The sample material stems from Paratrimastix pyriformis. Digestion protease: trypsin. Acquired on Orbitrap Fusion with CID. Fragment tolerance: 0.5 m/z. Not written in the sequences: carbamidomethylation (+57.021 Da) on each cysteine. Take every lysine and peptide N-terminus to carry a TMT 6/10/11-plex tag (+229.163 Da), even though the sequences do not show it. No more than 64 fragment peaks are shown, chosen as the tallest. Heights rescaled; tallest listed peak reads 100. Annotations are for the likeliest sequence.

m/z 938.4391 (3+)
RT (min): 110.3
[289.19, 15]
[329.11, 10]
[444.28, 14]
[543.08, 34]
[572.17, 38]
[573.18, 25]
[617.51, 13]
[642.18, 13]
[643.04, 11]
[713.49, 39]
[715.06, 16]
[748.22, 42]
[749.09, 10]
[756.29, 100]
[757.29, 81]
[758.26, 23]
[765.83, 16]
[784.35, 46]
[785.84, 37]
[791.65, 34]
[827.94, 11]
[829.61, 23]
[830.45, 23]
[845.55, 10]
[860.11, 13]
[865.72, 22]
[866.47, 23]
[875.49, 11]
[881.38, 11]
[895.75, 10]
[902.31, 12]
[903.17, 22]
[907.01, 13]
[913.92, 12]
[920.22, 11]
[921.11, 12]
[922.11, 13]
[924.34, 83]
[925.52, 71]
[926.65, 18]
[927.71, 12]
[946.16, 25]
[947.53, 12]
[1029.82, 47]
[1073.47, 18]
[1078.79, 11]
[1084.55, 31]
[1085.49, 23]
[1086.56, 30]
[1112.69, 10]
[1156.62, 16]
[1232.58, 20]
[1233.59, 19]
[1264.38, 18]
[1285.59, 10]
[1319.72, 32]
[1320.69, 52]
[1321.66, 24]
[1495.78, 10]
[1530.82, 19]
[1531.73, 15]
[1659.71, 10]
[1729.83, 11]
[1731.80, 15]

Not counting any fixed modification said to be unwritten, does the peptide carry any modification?
Nope.

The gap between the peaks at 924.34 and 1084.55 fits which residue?
The gap amounts to 160.21; the matching residue is cysteine (C) with carbamidomethylation at residue mass 160.03.

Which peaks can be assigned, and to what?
{"y2 +NR": 289.19, "y4 +PW": 572.17, "y6 +PS": 756.29, "y8 +PA": 924.34, "y9 +C": 1084.55, "y9(2+)": 543.08, "y13(2+)": 748.22, "y14(2+) +S": 791.65, "y19(2+)": 1086.56, "b1 +V": 329.11, "b2 +D": 444.28, "b5 +PTA": 713.49, "b6 +A": 784.35, "b9 +CQC": 1232.58, "b12(2+) +SPL": 765.83, "b14 +EA": 1729.83, "b14(2+)": 865.72, "b17(2+) +CPA": 1029.82, "b19-H2O(2+)": 1112.69, "b4 or y5-NH3": 642.18, "b10 or b22(2+)": 1319.72, "y9 M+1": 1085.49, "b9 M+1": 1233.59}

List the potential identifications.
  VDPTAACQCSPLEACPAPSPWNR (prob. 0.99)

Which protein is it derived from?
Ubiquitin-activating enzyme E1 1 (PAPYR_7230, A0ABQ8UG07), residues 902 to 924.